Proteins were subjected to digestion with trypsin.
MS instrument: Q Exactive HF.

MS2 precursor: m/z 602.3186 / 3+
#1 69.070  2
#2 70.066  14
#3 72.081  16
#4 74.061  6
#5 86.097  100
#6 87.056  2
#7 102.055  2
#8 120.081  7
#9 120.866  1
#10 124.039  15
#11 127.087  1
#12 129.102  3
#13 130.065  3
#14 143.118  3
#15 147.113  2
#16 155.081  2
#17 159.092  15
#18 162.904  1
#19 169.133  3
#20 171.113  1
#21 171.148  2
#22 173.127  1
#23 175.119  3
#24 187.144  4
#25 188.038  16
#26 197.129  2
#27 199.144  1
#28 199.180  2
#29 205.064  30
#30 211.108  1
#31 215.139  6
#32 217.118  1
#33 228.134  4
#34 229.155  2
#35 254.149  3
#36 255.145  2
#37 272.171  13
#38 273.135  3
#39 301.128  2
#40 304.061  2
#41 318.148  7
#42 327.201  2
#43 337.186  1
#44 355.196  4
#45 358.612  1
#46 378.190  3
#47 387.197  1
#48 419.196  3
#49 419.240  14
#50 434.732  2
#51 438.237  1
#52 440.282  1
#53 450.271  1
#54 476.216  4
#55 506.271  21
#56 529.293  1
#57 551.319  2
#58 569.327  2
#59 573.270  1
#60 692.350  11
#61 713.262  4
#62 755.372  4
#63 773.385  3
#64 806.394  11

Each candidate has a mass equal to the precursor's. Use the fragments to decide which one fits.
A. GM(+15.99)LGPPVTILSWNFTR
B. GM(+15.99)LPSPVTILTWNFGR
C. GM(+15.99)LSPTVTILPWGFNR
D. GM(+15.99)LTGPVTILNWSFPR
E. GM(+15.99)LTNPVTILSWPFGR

D. Match counts for b and y ions: 3 for A, 3 for B, 3 for C, 12 for D and 4 for E.

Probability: 0.99
Explained peaks:
- imm. L/I, 86.10
- b2, 205.06
- y4, 506.27
- imm. V, 72.08
- imm. W, 159.09
- imm. P, 70.07
- y3, 419.24
- y2, 272.17
- y5, 692.35
- y6, 806.39
- imm. F, 120.08
- b3, 318.15
- int LT, 215.14
- imm. T, 74.06
- int LT-CO, 187.14
- int LN, 228.13
- b8-H2O, 755.37
- b4-CH4SO, 355.20
- b5, 476.22
- b3-CH4SO, 254.15
- b4, 419.20
- b8, 773.39
- y1, 175.12
- int PV-CO, 169.13
- int NW-CO, 273.14
- imm. N, 87.06
- y2-NH3, 255.15
- int NW, 301.13
- int GP, 155.08
- int PV, 197.13
- b6, 573.27
- int GP-CO, 127.09